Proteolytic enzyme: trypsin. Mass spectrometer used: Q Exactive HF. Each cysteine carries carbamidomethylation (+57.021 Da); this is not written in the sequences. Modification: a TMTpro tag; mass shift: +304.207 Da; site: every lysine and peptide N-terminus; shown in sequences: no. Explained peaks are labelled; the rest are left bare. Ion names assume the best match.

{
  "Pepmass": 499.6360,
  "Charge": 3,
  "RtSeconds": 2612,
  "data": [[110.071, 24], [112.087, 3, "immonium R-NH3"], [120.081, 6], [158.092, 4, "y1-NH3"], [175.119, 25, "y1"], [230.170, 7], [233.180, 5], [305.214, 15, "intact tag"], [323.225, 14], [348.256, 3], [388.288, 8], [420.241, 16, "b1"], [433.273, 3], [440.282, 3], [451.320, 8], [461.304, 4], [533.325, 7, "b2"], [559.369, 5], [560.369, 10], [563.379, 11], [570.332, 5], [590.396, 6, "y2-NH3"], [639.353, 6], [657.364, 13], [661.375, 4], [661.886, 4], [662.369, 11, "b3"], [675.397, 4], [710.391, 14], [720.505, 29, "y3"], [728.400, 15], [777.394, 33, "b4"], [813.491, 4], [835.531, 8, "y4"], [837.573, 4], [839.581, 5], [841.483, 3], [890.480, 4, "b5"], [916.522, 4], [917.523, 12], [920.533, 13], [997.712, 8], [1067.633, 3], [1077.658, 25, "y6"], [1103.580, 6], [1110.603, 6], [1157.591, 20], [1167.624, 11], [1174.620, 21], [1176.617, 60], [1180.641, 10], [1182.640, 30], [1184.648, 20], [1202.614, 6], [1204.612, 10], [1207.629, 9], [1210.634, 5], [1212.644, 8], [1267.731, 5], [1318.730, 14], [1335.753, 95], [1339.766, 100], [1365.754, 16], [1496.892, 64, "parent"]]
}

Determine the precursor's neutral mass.
1495.886 Da, calculated as (m/z − 1.00728) × 3.

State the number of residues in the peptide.
Residues: 7.

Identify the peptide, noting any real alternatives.
DLEDIKR [99%]

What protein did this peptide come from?
Gap junction protein (Gjb6, A6KHB2), residues 117 to 123.